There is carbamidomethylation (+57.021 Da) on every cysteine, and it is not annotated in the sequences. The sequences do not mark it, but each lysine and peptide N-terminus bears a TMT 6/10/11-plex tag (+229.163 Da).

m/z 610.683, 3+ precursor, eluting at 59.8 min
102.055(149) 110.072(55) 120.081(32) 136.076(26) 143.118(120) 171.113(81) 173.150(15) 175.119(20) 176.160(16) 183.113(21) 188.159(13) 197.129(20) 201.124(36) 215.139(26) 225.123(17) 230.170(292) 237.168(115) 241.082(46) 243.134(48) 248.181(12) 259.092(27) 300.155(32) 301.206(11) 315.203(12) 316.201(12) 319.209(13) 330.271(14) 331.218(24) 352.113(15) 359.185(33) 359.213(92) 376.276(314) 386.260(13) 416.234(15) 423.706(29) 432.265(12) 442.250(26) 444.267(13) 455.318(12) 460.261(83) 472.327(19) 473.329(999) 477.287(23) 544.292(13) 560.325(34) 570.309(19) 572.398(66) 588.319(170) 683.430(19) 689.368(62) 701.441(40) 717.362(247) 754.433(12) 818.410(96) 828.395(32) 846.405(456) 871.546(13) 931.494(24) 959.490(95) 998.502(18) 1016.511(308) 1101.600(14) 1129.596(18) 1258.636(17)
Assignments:
mz,ion
376.276,y1
473.329,y2
237.168,y2++
572.398,y3
701.441,y4
871.546,y6
359.213,b1
460.261,b2
588.319,b3
717.362,b4
846.405,b5
959.490,b6
1016.511,b7
1129.596,b8
1258.636,b9
455.318,y2-H2O
683.430,y4-H2O
442.250,b2-H2O
570.309,b3-H2O
828.395,b5-H2O
998.502,b7-H2O
331.218,a1
432.265,a2
560.325,a3
689.368,a4
818.410,a5
931.494,a6
1101.600,a8
143.118,int LG-CO
171.113,int LG
197.129,int VP
215.139,int EL-CO
225.123,int EL-H2O
241.082,int EE-H2O
243.134,int EL
259.092,int EE
300.155,int ELG
102.055,E immonium
230.170,tag ion
Match: ETQEELGLEVPK (prob. 0.99)
Modified residues: only the fixed ones | Formula: C75[13C]8H138N16[15N]2O27 | Monoisotopic mass: 1829.0188 Da | Explained intensity: 90% | Bonds covered: 11 of 11 | Species: Mus musculus

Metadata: Derived from Mus musculus. The sample: material: skeletal muscle. enzyme=trypsin. Source instrument: Q Exactive HF.